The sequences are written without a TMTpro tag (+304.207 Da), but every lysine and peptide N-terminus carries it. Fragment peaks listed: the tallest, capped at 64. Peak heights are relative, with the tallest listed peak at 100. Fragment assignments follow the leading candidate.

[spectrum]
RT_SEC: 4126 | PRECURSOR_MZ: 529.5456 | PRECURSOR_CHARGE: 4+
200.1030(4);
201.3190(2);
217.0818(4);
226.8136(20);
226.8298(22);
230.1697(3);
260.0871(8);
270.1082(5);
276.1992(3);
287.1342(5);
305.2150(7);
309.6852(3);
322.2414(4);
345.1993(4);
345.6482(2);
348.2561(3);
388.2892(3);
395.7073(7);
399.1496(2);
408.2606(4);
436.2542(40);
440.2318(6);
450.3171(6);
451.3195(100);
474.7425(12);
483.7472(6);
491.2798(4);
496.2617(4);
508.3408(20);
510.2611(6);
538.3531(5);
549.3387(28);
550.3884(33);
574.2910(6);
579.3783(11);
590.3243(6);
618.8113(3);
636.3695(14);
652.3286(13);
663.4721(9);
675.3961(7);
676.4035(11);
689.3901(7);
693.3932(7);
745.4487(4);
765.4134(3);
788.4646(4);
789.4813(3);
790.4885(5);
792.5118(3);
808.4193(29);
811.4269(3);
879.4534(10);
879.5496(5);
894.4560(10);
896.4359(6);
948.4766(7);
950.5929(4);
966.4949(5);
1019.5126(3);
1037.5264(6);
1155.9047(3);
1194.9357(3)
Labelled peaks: 451.32 is y1 +K, 550.39 is y2 +V, 663.47 is y3 +L, 792.51 is y4 +E, 879.55 is y5 +S, 950.59 is y6 +A, 436.25 is b1 +M, 549.34 is b2 +L, 636.37 is b3 +S, 693.39 is b4 +G, 808.42 is b5 +D, 879.45 is b6 +A, 966.49 is b7 +S, 1037.53 is b8 +A, 948.48 is b7-H2O, 1019.51 is b8-H2O, 408.26 is a1, 200.10 is int(AQ), 217.08 is int(SE), 260.09 is int(SGD), 287.13 is int(SAQ), 305.22 is whole tag
Rank 1: MLSGDASAQASELVK, probability 0.99
Calculated mass: 2114.1539 Da
Cleavages seen: 14 of 14
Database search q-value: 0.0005

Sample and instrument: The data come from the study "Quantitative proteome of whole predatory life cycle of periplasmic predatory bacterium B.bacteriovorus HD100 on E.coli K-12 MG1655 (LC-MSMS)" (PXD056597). Sample source (organism): Bdellovibrio bacteriovorus HD100. Conditions of this sample: strain: HD100 and K-12 MG1655; material: cell pellet; genotype: wild type; medium: Ca/HEPES buffer. Proteins were digested with trypsin. The mass spectrometer was Orbitrap Fusion Lumos.